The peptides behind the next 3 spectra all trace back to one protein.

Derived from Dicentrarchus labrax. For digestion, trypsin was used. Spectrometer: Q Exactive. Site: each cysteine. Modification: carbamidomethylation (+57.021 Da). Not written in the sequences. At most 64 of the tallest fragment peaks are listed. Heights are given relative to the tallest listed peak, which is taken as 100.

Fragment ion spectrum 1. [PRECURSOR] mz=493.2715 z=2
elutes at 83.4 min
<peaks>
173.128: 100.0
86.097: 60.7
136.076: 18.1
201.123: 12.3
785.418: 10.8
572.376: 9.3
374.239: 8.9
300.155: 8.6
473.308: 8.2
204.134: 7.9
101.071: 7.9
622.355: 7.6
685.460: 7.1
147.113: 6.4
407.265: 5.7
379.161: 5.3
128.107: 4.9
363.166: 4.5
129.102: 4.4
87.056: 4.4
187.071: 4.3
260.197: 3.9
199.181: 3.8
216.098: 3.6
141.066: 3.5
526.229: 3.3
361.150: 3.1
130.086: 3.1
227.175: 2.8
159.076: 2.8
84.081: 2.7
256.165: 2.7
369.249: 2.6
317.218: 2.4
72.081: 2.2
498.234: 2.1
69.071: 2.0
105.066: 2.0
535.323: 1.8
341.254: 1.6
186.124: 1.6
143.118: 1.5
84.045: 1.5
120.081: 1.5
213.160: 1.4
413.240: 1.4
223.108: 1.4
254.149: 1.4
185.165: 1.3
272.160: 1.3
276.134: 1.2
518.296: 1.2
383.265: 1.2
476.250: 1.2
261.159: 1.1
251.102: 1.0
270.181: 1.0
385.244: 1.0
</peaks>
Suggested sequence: SIYSQFLK
P(correct): 99%
Explained peaks: imm. Q-NH3 (84.045), imm. K-NH3 (84.081), imm. L/I (86.097), imm. Q (101.071), imm. F (120.081), y1-H2O (129.102), y1-NH3 (130.086), imm. Y (136.076), y1 (147.113), a2 (173.128), b2 (201.123), SQ internal (216.098), YS-CO internal (223.108), YS internal (251.102), y2 (260.197), FL internal (261.159), QF internal (276.134), YSQ-H2O internal (361.150), SQF internal (363.166), YSQ internal (379.161), y3 (407.265), SQFL internal (476.250), y4-NH3 (518.296), YSQF internal (526.229), y4 (535.323), y5 (622.355), y6 (785.418)
Apparently also in the isolation window: ADILVVGIGK/2 at m/z 492.81, with b2 (187.071), y2 (204.134), b3 (300.155), y3 (317.218), y4 (374.239), b4 (413.240), y5 (473.308), y6 (572.376), y7 (685.460)

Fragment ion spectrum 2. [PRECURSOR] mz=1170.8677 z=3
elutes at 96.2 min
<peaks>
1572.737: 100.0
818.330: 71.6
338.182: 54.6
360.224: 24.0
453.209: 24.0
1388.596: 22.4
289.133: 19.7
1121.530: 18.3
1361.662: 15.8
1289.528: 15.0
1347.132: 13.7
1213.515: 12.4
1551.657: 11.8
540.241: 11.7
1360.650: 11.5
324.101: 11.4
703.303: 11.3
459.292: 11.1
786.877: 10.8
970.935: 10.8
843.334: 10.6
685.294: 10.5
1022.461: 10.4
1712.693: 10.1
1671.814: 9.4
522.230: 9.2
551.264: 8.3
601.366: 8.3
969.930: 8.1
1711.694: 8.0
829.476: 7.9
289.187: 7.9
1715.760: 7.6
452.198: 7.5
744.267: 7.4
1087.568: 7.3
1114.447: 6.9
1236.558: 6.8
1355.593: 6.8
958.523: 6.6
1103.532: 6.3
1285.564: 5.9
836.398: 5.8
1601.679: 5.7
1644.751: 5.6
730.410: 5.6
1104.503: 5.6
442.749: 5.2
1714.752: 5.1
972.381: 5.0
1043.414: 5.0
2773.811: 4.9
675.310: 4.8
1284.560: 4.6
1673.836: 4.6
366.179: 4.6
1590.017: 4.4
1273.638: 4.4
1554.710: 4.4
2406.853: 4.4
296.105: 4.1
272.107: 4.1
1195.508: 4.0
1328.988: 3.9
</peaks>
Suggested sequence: SHIDSYDPSTGEVYCKVPDSGEEEVEAAVAAAK
P(correct): 99%
Explained peaks: CK internal (289.133), y3 (289.187), YC-CO internal (296.105), YC internal (324.101), b3 (338.182), y4 (360.224), HID internal (366.179), YCK internal (452.198), b4 (453.209), y5 (459.292), b5-H2O (522.230), b5 (540.241), VYCK internal (551.264), y7 (601.366), a6 (675.310), b6-H2O (685.294), b6 (703.303), y8 (730.410), y16++ (786.877), b7 (818.330), y9 (829.476), y10 (958.523), b17++ (969.930), y11 (1087.568), y13 (1273.638), b12 (1289.528), y26++ (1347.132), y14 (1360.650), y14 M+1 (1361.662), b13 (1388.596), b14 (1551.657), y16 (1572.737), y17 (1671.814), b15 (1711.694), b15 M+1 (1712.693)

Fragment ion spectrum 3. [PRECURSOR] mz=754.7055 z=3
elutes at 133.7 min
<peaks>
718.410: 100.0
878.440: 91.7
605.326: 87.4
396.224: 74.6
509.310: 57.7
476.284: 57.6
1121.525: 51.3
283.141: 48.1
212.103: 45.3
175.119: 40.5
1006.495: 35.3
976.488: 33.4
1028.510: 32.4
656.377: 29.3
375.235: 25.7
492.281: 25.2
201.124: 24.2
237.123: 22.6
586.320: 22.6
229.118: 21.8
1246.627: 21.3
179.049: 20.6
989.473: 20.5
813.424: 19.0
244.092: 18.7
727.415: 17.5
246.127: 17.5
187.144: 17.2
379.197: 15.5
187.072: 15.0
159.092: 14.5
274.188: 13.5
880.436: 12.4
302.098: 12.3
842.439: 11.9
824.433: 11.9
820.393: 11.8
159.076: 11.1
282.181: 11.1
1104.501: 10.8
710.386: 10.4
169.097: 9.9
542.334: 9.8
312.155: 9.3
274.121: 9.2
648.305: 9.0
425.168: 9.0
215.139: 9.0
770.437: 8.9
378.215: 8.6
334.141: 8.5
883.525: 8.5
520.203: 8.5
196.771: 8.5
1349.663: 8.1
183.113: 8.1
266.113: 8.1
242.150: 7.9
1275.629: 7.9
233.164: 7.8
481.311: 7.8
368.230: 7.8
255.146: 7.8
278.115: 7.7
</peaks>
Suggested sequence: NPALIFADADLDQCIETTVR
P(correct): 99%
Explained peaks: AD-CO internal (159.076), PA internal (169.097), y1 (175.119), TV-H2O internal (183.113), AD internal (187.072), TV internal (201.124), b2 (212.103), DL internal (229.118), DQ internal (244.092), CI-CO internal (246.127), a3 (255.146), b3-NH3 (266.113), CI internal (274.121), y2 (274.188), PAL internal (282.181), b3 (283.141), DAD internal (302.098), FAD internal (334.141), a4 (368.230), y3 (375.235), b4-H2O (378.215), b4-NH3 (379.197), b4 (396.224), y4 (476.284), a5 (481.311), b5-NH3 (492.281), b5 (509.310), PALIF internal (542.334), y5 (605.326), b6 (656.377), b7-NH3 (710.386), y6 (718.410), b7 (727.415), b8-H2O (824.433), b8 (842.439), y7 (878.440), y8-NH3 (989.473), y8 (1006.495), b10 (1028.510), y9-NH3 (1104.501), y9 (1121.525)

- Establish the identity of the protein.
  2-aminomuconic semialdehyde dehydrogenase (aldh8a1, A0A8C4E694).

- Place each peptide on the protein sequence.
  SHIDSYDPSTGEVYCKVPDSGEEEVEAAVAAAK (22-54), NPALIFADADLDQCIETTVR (257-276), SIYSQFLK (297-304).

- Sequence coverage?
  The peptides cover 61 of the 486 residues, i.e. 13%.